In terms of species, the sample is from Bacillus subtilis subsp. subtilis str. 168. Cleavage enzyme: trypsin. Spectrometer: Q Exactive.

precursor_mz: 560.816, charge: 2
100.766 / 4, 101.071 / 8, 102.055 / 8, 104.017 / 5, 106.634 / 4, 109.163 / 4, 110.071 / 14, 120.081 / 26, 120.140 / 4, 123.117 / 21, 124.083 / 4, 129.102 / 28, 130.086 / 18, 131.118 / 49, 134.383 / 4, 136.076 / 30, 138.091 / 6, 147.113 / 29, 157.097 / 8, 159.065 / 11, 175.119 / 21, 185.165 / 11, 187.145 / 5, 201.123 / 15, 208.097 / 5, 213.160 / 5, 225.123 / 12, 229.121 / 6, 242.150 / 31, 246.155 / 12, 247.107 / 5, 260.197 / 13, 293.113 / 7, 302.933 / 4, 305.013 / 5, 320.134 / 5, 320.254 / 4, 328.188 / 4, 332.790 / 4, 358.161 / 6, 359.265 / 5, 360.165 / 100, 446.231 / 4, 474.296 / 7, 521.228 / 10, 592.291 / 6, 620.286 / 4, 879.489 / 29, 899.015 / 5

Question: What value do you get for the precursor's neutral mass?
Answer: 1119.617 Da; that is (m/z − 1.00728) times 2.

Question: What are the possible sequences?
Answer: LQYELDVIK (0.99)

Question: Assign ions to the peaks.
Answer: 101.071 imm. Q, 102.055 imm. E, 129.102 y(1)-H2O+, 130.086 y(1)-NH3+, 136.076 imm. Y, 147.113 y(1)+, 225.123 b(2)-NH3+, 242.150 b(2)+, 260.197 y(2)+, 328.188 internal LDV, 358.161 internal ELD, 359.265 y(3)+, 474.296 y(4)+, 521.228 internal YELD, 879.489 y(7)+